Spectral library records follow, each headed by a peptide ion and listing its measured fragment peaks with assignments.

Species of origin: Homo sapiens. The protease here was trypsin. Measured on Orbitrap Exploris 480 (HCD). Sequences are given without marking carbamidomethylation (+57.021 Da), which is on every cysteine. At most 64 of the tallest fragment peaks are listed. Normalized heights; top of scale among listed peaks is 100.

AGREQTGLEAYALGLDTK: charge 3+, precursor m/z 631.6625
129.102 8 y1-H2O
130.086 4 y1-NH3
136.076 12 immonium Y
141.198 3
141.856 3
147.113 9 y1
148.019 3
148.063 3
149.071 5
197.090 7
201.124 6
207.113 4
224.259 3
227.296 100
242.149 4 ALG internal
243.095 12
248.161 5 y2
341.666 4 b7-H2O^2
342.201 3
343.207 3
357.250 6
385.886 3
393.217 7
426.660 4
457.738 3
462.215 4
472.277 6
476.846 3
498.248 3 b10-H2O^2
515.715 3
533.293 14 y5
568.241 15
575.289 4
589.289 4
605.944 6
623.281 5
646.379 8 y6
682.785 3
700.337 5 b7
714.404 4
717.414 14 y7
813.423 4 b8
829.452 5
838.333 4
845.368 9
880.479 8 y8
910.713 7
941.747 3
942.464 4 b9
944.437 10
951.417 6
951.511 6 y9
1013.500 7 b10
1021.530 6
1080.556 4 y10
1156.840 3
Certainty: 99%

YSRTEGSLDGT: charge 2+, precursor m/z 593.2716
120.065 6 y1
126.026 2
129.102 2
136.076 5 immonium Y
143.118 5
149.045 3
159.076 13 y2-H2O
167.055 2
169.494 2
177.087 4 y2
221.084 10
225.043 2
226.594 2
227.294 47
227.302 5
229.118 2
239.094 9
252.199 1
256.093 8
270.636 2
274.103 11 y3-H2O
281.052 6
285.009 16
299.062 12
331.198 3
355.070 100
355.091 2
365.193 3
371.101 2
373.080 4
382.172 2 b7-H2O^2
384.772 2
391.494 2
407.203 2 b3
415.037 4
418.995 6
423.198 3
424.716 2
428.557 2
432.496 2
433.722 5
480.219 4
505.233 4 b9^2
575.262 3
584.266 7 p-H2O^2
584.675 2
584.806 3
610.738 2
637.295 3 b5
642.333 5
687.716 2
688.248 2
698.730 2
736.344 2
753.350 2 a7
763.337 3 b7-H2O
781.348 9 b7
804.387 2
866.438 5 a8
878.613 2
894.431 11 b8
971.950 1
1009.457 14 b9
1066.479 4 b10
Certainty: 99%

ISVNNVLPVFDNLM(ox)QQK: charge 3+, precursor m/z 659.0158
120.081 49 immonium F
129.102 10 y1-H2O
130.086 5 y1-NH3
147.113 16 y1
169.134 34 PV-CO internal
173.129 7 a2
197.129 19 PV internal
201.123 9 b2
227.296 100
229.093 10 NN internal
258.145 5 y2-NH3
275.172 5 y2
300.179 5
314.177 12
328.162 21 VNN internal
344.197 5 PVF internal
370.718 10
385.220 5 y3-H2O
386.204 4 y3-NH3
403.230 6 y3
414.235 5 b4
415.194 4 SVNN internal
419.245 9
427.230 4 VNNV internal
441.246 7 NNVL internal
459.224 11 PVFD internal
479.225 5
486.267 9 y4-CH4SO
496.251 18
497.235 6
511.250 8 b5-NH3
514.262 21
520.249 5 y8^2
528.278 21 b5
550.265 24 y4
554.330 5
564.314 5
573.267 6 PVFDN internal
582.324 8
586.309 7 y10-CH4SO^2
592.309 10 y15^3
599.351 6 a6
609.335 17 b6-H2O
609.795 4 y10-NH3^2
610.318 21 b6-NH3
618.308 32 y10^2
627.346 42 b6
663.349 9 y5
674.848 8 y11^2
686.351 5 PVFDNL internal
722.418 9 b7-H2O
723.402 11 b7-NH3
740.430 27 b7
777.393 18 y6
828.422 8 y7-CH4SO
892.419 34 y7
936.551 9 b9
975.489 13 y8-CH4SO
1022.460 7 y8-NH3
1039.487 55 y8
1090.501 4
1138.556 10 y9
1154.586 5
1171.611 14 y10-CH4SO
Certainty: 99%